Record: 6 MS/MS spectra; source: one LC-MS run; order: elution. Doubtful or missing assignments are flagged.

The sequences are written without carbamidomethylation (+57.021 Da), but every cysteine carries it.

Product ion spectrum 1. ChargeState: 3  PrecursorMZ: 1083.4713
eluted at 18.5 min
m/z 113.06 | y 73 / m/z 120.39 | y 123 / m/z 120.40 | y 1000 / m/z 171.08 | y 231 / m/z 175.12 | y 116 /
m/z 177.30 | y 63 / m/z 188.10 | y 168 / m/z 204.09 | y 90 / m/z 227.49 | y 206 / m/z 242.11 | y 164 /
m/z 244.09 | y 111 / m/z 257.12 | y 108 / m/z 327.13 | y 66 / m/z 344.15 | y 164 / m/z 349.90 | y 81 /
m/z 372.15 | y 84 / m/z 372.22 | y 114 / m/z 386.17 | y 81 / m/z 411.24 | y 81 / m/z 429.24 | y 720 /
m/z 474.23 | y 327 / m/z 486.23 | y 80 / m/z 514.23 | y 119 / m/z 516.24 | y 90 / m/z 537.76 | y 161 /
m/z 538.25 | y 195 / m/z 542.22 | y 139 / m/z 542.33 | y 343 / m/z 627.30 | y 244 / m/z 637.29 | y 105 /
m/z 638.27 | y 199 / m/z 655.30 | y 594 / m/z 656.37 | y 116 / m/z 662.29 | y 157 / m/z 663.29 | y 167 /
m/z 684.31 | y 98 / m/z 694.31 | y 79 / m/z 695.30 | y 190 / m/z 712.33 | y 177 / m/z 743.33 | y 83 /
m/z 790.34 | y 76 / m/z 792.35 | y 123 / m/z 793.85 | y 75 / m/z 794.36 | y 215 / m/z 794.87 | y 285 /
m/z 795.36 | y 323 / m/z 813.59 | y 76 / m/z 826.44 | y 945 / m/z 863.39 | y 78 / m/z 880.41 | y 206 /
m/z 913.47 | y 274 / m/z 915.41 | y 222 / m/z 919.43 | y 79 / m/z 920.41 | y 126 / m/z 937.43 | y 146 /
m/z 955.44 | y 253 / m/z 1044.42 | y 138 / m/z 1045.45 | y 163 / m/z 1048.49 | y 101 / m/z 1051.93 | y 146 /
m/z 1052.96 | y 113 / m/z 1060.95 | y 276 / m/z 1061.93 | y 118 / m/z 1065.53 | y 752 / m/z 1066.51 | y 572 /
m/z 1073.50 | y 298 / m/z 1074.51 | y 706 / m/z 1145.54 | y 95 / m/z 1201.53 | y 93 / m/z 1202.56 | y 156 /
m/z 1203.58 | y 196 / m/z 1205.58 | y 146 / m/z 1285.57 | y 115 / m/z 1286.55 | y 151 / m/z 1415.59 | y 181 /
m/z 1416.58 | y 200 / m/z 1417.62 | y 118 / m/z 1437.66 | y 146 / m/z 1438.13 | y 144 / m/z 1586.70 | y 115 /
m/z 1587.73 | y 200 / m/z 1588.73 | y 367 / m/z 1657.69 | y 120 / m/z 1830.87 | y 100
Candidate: unknown

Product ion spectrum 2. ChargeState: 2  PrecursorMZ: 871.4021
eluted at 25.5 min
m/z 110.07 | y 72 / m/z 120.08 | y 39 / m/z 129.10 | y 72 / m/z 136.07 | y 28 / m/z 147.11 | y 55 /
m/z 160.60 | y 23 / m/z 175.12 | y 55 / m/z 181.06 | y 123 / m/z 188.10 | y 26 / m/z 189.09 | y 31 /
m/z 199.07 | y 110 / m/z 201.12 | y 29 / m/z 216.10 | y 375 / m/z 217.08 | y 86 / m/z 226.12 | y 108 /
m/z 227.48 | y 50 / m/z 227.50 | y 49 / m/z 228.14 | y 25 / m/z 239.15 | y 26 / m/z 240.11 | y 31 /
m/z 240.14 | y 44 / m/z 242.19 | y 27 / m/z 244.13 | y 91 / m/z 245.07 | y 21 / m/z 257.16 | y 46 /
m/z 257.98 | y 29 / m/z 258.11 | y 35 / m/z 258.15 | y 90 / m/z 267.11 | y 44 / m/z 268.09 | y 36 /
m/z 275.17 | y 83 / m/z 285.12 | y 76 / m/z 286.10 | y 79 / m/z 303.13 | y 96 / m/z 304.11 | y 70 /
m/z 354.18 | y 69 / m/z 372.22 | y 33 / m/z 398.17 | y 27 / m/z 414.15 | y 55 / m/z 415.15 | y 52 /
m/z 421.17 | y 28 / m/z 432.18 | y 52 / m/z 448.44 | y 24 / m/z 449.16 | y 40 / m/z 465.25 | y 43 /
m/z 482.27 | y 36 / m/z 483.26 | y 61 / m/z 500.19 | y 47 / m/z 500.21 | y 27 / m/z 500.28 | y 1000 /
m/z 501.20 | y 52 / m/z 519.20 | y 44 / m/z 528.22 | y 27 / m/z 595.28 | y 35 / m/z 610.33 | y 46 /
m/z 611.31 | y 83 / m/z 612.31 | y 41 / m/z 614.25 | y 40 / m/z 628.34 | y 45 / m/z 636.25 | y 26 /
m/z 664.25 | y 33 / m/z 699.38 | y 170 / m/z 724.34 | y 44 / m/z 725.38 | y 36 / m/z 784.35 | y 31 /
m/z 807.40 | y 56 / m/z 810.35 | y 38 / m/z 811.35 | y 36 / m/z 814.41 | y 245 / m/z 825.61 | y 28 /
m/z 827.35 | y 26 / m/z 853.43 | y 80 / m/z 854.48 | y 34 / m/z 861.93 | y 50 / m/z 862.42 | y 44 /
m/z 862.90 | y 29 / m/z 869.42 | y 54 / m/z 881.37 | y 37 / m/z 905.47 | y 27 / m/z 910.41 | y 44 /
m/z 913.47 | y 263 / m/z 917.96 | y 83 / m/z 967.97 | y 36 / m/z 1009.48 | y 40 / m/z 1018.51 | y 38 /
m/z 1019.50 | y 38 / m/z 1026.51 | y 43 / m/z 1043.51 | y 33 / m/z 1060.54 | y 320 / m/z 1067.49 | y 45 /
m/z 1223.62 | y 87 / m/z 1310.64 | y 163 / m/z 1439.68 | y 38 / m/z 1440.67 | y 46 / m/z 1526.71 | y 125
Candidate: no confident match

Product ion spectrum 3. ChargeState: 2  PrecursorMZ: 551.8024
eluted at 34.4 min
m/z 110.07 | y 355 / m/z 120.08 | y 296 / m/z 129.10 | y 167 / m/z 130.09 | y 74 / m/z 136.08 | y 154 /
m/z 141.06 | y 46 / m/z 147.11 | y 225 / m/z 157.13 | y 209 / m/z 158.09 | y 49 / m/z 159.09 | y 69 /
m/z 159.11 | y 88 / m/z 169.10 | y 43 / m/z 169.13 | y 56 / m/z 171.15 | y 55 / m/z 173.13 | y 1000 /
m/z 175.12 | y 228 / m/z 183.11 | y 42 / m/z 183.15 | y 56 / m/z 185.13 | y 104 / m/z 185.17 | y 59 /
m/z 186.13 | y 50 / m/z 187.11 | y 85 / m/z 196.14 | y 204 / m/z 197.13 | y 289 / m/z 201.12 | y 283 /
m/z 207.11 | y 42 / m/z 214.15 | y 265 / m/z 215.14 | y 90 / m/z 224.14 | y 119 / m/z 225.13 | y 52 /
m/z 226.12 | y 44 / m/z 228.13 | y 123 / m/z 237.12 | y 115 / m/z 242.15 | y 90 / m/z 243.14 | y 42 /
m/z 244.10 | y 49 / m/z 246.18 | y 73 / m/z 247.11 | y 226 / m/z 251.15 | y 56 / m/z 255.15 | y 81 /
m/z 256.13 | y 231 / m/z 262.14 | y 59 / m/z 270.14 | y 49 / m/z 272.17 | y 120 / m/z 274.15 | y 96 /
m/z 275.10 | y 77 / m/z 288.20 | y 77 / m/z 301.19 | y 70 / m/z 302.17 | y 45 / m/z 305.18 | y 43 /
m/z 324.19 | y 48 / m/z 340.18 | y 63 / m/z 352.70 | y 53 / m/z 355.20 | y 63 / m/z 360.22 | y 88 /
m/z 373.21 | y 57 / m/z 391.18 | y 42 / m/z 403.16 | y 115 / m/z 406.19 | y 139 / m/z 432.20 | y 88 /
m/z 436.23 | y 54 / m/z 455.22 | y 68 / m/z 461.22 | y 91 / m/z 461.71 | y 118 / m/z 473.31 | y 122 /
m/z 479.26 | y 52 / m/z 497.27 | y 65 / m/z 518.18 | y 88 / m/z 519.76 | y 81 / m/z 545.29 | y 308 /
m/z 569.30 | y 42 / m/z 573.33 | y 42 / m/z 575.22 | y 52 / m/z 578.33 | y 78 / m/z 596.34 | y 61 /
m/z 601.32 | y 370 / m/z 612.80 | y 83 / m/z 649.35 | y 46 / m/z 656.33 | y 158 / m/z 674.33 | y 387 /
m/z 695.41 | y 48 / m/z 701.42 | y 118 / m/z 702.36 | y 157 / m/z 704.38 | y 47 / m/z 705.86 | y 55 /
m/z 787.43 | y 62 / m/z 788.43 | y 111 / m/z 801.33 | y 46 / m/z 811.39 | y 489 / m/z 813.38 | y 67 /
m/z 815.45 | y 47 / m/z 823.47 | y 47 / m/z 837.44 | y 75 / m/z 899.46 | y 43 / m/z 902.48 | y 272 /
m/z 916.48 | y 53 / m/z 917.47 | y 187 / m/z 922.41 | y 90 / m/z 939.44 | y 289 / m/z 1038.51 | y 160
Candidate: none found
Some peaks fit a peptide that may have been co-isolated: QLVSSVVQHELCPR/3 at m/z 551.29, with y1 175.12, b2 242.15, y2 272.17, y3 432.20, y4 545.29, y5 674.33, y6 811.39, y7 939.44, y8 1038.51

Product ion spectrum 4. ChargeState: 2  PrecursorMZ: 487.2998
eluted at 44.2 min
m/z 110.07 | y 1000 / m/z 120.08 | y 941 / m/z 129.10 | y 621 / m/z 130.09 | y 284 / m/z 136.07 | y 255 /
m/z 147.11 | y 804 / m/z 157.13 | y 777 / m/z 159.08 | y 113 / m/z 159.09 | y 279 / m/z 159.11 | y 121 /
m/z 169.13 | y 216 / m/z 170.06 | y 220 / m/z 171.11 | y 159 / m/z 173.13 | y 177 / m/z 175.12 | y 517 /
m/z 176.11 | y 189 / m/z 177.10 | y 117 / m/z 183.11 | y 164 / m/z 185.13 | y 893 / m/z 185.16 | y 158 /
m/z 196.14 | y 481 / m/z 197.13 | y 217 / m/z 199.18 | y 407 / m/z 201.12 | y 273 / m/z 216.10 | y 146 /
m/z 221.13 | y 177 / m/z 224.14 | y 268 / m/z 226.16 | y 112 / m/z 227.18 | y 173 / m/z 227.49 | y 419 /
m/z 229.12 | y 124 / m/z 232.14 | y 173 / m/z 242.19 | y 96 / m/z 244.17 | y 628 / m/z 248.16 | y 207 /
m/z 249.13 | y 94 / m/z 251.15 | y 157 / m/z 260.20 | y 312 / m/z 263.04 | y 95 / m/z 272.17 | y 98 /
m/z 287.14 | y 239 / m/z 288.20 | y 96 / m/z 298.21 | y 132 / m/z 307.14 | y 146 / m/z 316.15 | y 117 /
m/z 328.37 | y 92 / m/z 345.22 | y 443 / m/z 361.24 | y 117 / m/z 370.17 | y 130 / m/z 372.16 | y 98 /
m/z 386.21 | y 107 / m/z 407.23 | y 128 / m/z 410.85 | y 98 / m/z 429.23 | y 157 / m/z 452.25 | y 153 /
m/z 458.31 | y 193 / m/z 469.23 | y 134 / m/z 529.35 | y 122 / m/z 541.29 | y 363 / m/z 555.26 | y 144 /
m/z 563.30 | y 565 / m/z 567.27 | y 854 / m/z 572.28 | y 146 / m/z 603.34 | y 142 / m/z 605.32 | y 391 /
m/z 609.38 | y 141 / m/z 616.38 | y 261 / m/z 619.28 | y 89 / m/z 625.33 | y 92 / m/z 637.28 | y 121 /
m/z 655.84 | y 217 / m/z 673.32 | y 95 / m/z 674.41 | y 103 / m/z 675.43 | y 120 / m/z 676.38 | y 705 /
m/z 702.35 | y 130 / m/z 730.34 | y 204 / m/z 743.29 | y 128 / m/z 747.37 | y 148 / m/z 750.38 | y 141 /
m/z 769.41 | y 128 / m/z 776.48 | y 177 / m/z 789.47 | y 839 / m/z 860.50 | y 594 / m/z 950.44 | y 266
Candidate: IALITVTDK
Assignment confidence: fair
Interpreted peaks:
ion	m/z
b2	185.13
y7	789.47
y1	147.11
a2	157.13
y6	676.38
y1-H2O	129.10
y8	860.50
y5	563.30
y1-NH3	130.09
b3	298.21
VTD internal	316.15

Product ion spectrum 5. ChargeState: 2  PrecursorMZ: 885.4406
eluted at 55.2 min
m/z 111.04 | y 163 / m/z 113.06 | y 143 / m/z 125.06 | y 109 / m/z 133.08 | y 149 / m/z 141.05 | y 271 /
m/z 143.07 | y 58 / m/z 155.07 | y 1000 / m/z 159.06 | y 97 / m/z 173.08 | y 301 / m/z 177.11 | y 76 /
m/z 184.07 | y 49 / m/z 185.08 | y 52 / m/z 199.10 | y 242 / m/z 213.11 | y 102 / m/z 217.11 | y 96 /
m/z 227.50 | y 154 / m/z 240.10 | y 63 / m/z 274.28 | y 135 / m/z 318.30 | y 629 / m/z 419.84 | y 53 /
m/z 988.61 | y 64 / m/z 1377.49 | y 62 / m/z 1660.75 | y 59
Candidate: none found

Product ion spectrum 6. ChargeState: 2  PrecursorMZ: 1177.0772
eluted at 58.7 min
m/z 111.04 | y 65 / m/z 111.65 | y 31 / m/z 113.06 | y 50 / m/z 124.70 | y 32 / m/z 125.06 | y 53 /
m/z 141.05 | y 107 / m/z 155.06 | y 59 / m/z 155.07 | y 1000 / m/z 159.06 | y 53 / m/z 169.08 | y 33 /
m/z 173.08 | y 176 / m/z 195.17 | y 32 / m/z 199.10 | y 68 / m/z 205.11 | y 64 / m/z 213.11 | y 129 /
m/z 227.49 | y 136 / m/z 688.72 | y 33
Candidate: no reliable match

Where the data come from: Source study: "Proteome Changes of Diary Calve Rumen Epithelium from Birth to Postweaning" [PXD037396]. The sample under study is from Bos taurus. The sample: strain: Holstein; material: rumen epithelium. Peptides were generated by digestion with trypsin. Instrument used: Q Exactive HF. Fragmentation used: HCD.